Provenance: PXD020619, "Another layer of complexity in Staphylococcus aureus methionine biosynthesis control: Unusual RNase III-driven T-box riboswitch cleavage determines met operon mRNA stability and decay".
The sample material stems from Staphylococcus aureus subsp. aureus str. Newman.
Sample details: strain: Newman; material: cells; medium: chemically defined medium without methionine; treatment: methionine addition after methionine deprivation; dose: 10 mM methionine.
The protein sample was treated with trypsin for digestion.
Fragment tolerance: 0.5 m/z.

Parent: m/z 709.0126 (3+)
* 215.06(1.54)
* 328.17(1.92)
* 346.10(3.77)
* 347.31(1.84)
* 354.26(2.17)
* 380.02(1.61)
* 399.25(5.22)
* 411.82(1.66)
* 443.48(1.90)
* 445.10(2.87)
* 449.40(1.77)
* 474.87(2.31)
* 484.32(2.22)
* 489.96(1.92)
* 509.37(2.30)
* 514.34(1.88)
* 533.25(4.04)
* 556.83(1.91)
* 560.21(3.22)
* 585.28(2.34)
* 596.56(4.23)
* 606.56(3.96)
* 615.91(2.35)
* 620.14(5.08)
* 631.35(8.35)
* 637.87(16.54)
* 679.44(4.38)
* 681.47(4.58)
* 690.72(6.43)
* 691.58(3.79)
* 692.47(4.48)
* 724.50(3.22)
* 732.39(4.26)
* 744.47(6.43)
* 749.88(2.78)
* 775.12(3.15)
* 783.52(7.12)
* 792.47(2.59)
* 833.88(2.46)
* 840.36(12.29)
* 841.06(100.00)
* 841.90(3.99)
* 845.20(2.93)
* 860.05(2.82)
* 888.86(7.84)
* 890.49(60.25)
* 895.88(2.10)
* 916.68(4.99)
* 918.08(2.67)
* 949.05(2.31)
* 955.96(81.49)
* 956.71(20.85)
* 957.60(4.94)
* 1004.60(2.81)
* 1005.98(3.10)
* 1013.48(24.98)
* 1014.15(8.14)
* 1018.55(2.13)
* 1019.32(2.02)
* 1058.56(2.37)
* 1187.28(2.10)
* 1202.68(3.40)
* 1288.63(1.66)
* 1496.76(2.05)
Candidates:
- ISDEDMTKVVNAAID[Carbamidomethyl]AGYR (0.35)
Measured neutral mass: 2124.016 Da
Ions assigned: {"y14++": 783.52, "y15++": 841.06, "b4+": 445.10, "b5+": 560.21, "b7+": 792.47, "b14++": 744.47}